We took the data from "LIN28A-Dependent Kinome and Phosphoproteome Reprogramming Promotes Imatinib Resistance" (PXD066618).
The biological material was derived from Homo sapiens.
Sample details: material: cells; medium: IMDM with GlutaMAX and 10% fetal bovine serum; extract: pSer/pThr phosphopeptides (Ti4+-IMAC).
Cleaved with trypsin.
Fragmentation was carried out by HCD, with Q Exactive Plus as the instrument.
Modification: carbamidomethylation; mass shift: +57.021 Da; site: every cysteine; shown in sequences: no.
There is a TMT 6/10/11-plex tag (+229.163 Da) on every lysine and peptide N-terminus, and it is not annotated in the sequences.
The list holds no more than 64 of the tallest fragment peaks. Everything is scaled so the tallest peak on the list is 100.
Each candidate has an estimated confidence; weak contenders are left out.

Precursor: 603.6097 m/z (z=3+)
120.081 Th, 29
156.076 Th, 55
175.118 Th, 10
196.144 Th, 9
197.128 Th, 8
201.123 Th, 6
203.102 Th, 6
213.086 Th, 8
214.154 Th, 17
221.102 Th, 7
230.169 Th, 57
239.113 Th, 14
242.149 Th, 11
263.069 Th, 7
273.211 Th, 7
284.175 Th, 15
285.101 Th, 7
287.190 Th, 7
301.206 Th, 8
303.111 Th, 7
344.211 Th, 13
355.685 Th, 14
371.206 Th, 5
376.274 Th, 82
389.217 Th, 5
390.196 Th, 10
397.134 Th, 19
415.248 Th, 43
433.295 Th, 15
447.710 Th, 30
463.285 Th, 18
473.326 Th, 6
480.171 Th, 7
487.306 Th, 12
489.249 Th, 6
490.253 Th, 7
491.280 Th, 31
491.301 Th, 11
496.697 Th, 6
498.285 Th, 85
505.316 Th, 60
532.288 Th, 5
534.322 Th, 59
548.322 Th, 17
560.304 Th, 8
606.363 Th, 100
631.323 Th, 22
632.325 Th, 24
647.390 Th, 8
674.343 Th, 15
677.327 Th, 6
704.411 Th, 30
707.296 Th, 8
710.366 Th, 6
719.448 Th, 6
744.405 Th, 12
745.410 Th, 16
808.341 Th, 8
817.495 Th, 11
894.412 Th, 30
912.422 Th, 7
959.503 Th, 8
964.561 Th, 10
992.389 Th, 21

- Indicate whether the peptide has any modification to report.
  Yes, as follows: phosphorylation on T3 and phosphorylation on S6.

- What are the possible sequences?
  ANT(ph)PDS(ph)DITEK (99%)

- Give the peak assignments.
  230.169: intact tag, 273.211: a1, 301.206: b1, 376.274: y1, 415.248: b2, 487.306: y2-H2O, 498.285: b3-H3PO4, 505.316: y2, 606.363: y3, 710.366: b5-H3PO4, 719.448: y4, 808.341: b5, 992.389: b7-H3PO4

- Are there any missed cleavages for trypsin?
  No, none.

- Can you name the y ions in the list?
  y1, y2, y3 and y4.

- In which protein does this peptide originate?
  SWI/SNF-related matrix-associated actin-dependent regulator of chromatin subfamily A containing DEAD/H box 1 (SMARCAD1, Q9H4L7), residues 52 to 62.

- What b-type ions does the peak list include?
  b1, b2 and b5.